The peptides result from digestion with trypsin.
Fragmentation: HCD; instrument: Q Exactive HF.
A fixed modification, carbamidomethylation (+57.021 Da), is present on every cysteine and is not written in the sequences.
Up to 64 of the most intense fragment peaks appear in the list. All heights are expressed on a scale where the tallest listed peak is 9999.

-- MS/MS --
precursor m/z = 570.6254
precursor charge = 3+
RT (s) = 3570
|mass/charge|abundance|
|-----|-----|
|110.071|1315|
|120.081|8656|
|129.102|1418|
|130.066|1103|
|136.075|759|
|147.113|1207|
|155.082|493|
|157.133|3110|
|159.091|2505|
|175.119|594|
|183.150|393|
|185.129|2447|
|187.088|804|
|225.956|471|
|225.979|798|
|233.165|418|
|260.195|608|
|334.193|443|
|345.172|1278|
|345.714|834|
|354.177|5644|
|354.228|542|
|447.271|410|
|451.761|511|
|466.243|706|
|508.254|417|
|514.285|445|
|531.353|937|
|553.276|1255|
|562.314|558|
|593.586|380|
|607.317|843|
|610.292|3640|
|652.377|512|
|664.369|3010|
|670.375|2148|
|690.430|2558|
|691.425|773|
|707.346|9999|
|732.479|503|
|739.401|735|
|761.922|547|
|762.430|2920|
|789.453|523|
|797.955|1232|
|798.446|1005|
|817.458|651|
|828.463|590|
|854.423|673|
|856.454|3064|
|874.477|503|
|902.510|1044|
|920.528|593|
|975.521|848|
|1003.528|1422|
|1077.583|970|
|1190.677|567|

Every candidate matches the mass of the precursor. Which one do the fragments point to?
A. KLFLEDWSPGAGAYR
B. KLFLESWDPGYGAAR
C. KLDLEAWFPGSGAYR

Answer C: KLDLEAWFPGSGAYR. For the b and y ions, the match counts are 2 for A, 1 for B and 10 for C.

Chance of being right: 99%
Peak annotations: y1 = 175.119, y4 = 466.243, y5 = 553.276, y6 = 610.292, y7 = 707.346, y7²⁺ = 354.177, y8 = 854.423, b6 = 670.375, b7 = 856.454, b8 = 1003.528, y7-H2O²⁺ = 345.172, b6-H2O = 652.377, a7 = 828.463, int. PG = 155.082, F immonium = 120.081, Y immonium = 136.075, W immonium = 159.091